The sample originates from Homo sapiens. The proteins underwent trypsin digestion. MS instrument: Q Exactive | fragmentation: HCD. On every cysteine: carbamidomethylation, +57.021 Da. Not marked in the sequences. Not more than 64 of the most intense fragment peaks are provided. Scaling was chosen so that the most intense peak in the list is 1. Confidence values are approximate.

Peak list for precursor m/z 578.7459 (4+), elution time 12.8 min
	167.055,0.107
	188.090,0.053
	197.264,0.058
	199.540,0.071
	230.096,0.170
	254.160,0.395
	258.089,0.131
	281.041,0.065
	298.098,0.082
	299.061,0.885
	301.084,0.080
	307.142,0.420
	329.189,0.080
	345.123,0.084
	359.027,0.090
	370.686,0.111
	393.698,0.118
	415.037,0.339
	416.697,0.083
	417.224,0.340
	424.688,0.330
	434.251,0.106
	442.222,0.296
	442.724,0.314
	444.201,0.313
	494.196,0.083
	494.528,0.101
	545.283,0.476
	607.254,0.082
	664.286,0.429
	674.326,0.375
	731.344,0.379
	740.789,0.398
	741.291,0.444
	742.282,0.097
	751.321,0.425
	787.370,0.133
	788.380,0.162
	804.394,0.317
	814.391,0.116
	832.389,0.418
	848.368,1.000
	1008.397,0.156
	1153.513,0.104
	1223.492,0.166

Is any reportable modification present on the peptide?
No, none.

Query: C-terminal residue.
Lysine, written K.

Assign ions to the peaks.
307.142 (y(2)); 444.201 (y(3)); 664.286 (y(5)); 751.321 (y(6)); 848.368 (y(7)); 424.688 (y(7) 2+); 1008.397 (y(8)); 1223.492 (y(10)); 740.789 (y(12) 2+); 494.196 (y(12) 3+); 254.160 (b(2)); 417.224 (b(3)); 545.283 (b(4)); 674.326 (b(5)); 731.344 (b(6)); 832.389 (b(7)); 416.697 (b(7) 2+); 804.394 (a(7)); 230.096 (int(PC-CO)); 258.089 (int(PC)); 298.098 (int(HC)); 345.123 (int(PCS)); 494.528 (y(12) 3+ M+1); 741.291 (y(12) 2+ M+1)

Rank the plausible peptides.
RPYQEGTPCSQCPSGYHCK, probability 0.99

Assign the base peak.
mz=848.368; ion=y(7); description=the last 7 residues (PSGYHCK), charge 1+

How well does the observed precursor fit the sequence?
The deviation from the calculated m/z of 578.7465 is -1.0 ppm.

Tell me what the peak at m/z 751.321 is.
m/z 751.321 is y(6): the last 6 residues (SGYHCK), charge 1+.